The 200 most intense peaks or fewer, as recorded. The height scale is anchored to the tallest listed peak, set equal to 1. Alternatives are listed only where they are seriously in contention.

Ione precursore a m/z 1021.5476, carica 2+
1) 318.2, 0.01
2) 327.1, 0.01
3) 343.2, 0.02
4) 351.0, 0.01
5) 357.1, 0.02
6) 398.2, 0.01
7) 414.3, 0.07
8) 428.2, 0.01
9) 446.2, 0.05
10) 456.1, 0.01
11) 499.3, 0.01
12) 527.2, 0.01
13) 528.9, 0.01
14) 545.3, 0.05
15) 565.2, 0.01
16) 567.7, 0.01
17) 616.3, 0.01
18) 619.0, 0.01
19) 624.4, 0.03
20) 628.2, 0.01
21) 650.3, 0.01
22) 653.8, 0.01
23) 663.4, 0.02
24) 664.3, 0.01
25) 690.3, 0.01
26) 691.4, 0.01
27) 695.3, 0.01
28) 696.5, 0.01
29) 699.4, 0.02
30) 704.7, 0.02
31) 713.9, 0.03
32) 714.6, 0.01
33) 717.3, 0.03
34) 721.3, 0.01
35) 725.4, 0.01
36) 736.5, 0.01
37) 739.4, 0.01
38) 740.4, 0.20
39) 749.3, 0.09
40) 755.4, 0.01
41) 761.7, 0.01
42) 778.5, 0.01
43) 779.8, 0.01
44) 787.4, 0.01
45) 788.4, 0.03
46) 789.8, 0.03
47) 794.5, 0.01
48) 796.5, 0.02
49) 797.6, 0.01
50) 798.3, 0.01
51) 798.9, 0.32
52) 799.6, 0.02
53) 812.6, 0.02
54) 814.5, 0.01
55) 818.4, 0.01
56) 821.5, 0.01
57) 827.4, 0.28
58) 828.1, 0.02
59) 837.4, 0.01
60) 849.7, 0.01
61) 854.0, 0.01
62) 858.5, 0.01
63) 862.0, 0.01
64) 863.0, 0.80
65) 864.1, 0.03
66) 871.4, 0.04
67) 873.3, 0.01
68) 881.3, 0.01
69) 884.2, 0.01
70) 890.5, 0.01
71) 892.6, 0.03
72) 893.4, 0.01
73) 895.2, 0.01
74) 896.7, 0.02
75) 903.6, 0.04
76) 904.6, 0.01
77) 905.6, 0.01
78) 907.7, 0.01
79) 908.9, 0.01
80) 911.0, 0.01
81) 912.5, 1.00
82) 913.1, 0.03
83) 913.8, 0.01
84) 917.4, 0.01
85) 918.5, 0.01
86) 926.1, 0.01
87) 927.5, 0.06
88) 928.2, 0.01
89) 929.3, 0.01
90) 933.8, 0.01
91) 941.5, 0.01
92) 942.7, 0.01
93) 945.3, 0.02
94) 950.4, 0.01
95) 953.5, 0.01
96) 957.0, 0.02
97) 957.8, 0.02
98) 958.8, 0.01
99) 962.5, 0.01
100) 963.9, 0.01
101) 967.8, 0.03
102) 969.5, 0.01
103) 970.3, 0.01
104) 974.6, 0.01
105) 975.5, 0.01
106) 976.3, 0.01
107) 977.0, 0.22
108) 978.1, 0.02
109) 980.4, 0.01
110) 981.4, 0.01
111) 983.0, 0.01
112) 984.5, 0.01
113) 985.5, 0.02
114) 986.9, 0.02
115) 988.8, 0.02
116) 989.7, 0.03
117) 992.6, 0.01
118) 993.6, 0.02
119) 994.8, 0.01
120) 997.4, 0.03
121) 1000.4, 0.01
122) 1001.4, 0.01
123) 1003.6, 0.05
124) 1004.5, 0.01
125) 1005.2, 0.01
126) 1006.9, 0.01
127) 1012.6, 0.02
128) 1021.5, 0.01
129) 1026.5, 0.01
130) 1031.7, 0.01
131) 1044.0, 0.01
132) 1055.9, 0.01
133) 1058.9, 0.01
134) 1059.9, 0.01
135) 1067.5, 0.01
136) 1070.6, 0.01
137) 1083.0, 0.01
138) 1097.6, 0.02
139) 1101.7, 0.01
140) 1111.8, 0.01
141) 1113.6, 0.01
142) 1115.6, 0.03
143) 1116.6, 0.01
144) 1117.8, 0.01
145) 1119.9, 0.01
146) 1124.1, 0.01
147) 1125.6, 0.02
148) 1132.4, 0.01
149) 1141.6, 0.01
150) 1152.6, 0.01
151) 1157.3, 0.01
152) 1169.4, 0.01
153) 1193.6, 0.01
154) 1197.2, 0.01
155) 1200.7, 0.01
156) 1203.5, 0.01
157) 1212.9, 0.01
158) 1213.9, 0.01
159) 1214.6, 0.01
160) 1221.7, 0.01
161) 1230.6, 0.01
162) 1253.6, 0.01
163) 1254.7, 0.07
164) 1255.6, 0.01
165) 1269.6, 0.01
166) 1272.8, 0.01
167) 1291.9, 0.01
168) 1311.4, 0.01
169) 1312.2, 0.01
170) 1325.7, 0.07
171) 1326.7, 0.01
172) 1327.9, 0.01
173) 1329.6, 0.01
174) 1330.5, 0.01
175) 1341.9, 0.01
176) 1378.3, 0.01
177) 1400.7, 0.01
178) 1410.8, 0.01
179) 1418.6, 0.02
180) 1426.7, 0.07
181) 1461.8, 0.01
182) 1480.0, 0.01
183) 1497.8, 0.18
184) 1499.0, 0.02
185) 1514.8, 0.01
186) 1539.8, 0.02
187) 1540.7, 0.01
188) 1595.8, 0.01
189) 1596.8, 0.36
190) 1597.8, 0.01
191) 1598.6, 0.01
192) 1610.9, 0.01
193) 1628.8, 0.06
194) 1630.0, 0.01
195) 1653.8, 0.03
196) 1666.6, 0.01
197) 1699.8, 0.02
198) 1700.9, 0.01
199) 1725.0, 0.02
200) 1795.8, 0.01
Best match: [+229.1629]-LAPITSDPTEATAVGAVEA
Match confidence: very strong, 99%
Close rivals: none
Mods: a TMT 6/10/11-plex tag on the N-terminus | Formula: C86[13C]4H149N20[15N]O32 | Theoretical neutral mass: 2041.0782 Da | Mass error: +1.2 ppm | Matched intensity: 23% | Bonds covered: 12 of 18 | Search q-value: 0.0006 | From protein: Pyruvate kinase PKM (PKM, P14618) | Neutral mass: 2041.081 Da | Termini: one end was not made by the enzyme | Stretches of unproven order: P3-I4, T5-S6, P8-E10, V17-A19
Peak assignments: {"446.2": "y5", "545.3": "y6", "717.3": "y8", "788.4": "y9", "1115.6": "y12", "1418.6": "y15", "1628.8": "y17", "1699.8": "y18", "343.2": "b1", "414.3": "b2", "624.4": "b4", "812.6": "b6", "927.5": "b7", "1254.7": "b10", "1325.7": "b11", "1426.7": "b12", "1497.8": "b13", "1596.8": "b14", "1653.8": "b15", "1725.0": "b16", "1116.6": "y12 13C", "1255.6": "b10 13C", "1326.7": "b11 13C", "1499.0": "b13 13C", "1597.8": "b14 13C", "1630.0": "y17 13C", "1700.9": "y18 13C"}

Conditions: The biological source of the sample is Homo sapiens. The study develops small-molecule molecular glues that reprogram the CRL4-CRBN E3 ligase to degrade the Treg transcription factor Helios. Global proteomics in Jurkat cells treated with DMSO (triplicate) or 1 µM of compound ALV1 or ALV2 for 4 hours assesses degradation selectivity, with all conditions multiplexed in one TMT 11-plex pool analysed as 24 fractions. Sample conditions: run type: fraction series; strain: Jurkat; material: cells; health: T-cell acute lymphoblastic leukemia cell line; time: 4 hours; tmt channels: vehicle (DMSO) x3, ALV1 1 µM, ALV2 1 µM; fraction: 7. The peptides result from digestion with trypsin. Fragment spectra were generated by CID and measured on Orbitrap Fusion Lumos. Fragment masses are of low resolution, good to about 0.5 m/z.